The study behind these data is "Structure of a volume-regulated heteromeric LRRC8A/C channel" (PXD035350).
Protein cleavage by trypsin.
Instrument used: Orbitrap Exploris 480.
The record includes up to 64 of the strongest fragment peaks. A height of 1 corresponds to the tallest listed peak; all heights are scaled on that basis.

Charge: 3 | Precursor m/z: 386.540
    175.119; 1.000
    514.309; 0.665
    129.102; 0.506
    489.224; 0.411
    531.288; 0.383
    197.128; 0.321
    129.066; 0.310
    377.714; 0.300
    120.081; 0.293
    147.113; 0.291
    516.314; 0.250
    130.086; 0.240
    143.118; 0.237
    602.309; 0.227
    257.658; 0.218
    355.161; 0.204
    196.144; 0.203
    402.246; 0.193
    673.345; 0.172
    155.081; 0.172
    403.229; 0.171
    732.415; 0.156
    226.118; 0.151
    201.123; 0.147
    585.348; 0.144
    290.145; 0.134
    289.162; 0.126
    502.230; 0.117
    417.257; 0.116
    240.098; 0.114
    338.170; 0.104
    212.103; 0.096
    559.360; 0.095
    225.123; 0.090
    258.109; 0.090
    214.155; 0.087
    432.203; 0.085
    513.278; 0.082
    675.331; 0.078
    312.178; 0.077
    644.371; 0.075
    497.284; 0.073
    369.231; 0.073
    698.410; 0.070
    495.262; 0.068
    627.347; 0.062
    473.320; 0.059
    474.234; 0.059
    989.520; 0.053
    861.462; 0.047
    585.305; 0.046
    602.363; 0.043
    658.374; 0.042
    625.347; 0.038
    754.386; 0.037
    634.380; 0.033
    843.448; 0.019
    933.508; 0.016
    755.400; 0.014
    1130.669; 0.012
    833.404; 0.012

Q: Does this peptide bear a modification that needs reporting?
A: Negative.

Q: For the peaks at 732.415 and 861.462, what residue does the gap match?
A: Gap: 129.047 | Match: glutamate (E) | Residue mass: 129.043

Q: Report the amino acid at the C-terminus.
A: R = arginine.

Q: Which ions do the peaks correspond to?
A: 120.08 (immonium F), 175.12 (y1), 226.12 (b3), 240.10 (internal GAE-18), 257.66 (y4^2), 258.11 (internal GAE), 355.16 (internal PGAE), 417.26 (y3), 495.26 (y9^2), 497.28 (y4-17), 502.23 (internal PGAEF), 514.31 (y4), 585.35 (y5), 732.42 (y6), 843.45 (y7-18), 861.46 (y7), 989.52 (y9)

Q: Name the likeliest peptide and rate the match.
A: APGAEFAPNKR 0.99

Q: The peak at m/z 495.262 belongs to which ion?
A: It is y9^2 at m/z 495.262: the last 9 residues (GAEFAPNKR), charge 2+.

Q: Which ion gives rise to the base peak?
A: What appears at m/z 175.119 is y1, namely the last residue (R), charge 1+.

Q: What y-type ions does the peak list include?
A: y1, y3, y4, y5, y6, y7 and y9.